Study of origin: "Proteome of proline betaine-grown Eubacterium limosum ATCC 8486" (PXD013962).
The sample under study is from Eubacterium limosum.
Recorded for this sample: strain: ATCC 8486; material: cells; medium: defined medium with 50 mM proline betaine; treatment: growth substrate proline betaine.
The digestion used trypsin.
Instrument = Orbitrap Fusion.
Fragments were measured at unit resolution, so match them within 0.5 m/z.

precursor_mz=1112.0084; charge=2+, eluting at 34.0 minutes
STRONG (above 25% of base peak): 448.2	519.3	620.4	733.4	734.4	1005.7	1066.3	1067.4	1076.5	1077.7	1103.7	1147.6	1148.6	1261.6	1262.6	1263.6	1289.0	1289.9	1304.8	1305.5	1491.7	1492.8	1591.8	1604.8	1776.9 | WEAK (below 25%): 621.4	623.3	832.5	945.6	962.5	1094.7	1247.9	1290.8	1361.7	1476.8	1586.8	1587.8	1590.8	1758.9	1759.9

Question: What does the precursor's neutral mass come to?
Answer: M = (m/z − 1.00728) × 2 = 2222.002 Da.

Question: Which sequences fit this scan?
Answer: ITWTMDDVNADEVLTAGDEK
Estimated probability: 0.99

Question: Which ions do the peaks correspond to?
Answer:
1262.6 b11
620.4 y6
1261.6 y12
733.4 y7
1263.6 b11 M+1
1147.6 y11
448.2 y4
1076.5 b9 or y10
519.3 y5
621.4 y6 M+1
1758.9 b16-NH3
962.5 b8
1586.8 b14-NH3
832.5 y8
1590.8 y15
1587.8 b14-NH3 M+1
1759.9 b16-NH3 M+1

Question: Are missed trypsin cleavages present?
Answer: The peptide contains none.

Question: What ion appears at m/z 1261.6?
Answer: You are looking at y12 at m/z 1261.6, which corresponds to the last 12 residues (NADEVLTAGDEK), charge 1+.

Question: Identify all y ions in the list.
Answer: y4, y5, y6, y7, y8, y11, y12 and y15.